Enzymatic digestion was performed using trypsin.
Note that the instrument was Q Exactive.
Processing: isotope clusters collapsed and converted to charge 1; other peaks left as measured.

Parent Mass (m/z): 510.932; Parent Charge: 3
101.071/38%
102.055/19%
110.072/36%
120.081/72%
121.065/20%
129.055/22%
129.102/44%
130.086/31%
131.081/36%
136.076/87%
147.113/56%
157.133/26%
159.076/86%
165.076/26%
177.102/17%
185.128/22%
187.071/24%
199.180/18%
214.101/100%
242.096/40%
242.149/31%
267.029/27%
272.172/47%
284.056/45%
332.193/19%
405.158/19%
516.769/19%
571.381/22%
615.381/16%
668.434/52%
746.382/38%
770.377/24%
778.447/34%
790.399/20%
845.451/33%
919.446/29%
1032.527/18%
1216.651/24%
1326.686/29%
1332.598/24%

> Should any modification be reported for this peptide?
Nope.

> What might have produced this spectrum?
DAQALLEEETRQK
Match confidence: very strong
Other contenders: none found

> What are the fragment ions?
mz,ion
147.113,y(1)
790.399,y(6)
919.446,y(7)
1032.527,y(8)
516.769,y(8)(2+)
1216.651,y(10)
187.071,b(2)
129.102,y(1)-18
130.086,y(1)-17
1326.686,y(11)-18
159.076,a(2)
101.071,Q immonium
102.055,E immonium

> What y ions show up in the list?
y1, y6, y7, y8 and y10.

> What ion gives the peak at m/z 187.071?
m/z 187.071 corresponds to b(2), i.e. the first 2 residues (DA), charge 1+.

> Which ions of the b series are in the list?
b2.